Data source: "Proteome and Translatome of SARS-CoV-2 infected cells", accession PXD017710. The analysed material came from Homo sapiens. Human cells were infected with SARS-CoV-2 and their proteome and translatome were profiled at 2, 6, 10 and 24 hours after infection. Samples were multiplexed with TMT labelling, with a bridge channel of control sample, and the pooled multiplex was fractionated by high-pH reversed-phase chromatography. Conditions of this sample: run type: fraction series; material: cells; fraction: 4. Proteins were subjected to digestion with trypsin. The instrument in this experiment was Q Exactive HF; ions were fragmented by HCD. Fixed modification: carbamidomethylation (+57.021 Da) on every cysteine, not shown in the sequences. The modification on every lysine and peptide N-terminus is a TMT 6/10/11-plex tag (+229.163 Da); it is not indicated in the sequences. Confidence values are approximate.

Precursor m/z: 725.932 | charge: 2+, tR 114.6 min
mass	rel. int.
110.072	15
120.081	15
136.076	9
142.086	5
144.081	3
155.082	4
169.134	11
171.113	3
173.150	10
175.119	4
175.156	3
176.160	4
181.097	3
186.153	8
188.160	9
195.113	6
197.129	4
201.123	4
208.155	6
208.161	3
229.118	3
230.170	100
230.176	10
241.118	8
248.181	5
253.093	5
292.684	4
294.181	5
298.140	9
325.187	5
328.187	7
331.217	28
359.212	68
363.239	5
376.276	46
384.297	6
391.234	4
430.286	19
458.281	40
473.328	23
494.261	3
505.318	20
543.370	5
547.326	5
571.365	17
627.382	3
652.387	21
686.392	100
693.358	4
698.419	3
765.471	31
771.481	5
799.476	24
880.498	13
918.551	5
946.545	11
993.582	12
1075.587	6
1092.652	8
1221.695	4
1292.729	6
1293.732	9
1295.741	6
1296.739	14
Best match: EVLDLFEK
Estimated confidence: 0.99
Modifications: only the fixed ones
Chemical formula: C62[13C]8H113N11[15N]2O19
Monoisotopic mass: 1449.8485 Da
Cleavages seen: 7 of 7
What each peak is: 230.170 [tag ion]; 686.392 [b4+]; 359.212 [b1+]; 376.276 [y1+]; 458.281 [b2+]; 765.471 [y4+]; 331.217 [a1+]; 799.476 [b5+]; 652.387 [y3+]; 505.318 [y2+]; 430.286 [a2+]; 571.365 [b3+]; 120.081 [immonium F]; 880.498 [y5+]; 993.582 [y6+]; 946.545 [b6+]; 1092.652 [y7+]; 328.187 [internal-VLD]; 1075.587 [b7+]; 918.551 [a6+]; 543.370 [a3+]; 771.481 [a5+]; 201.123 [internal-LD-CO]; 229.118 [internal-LD]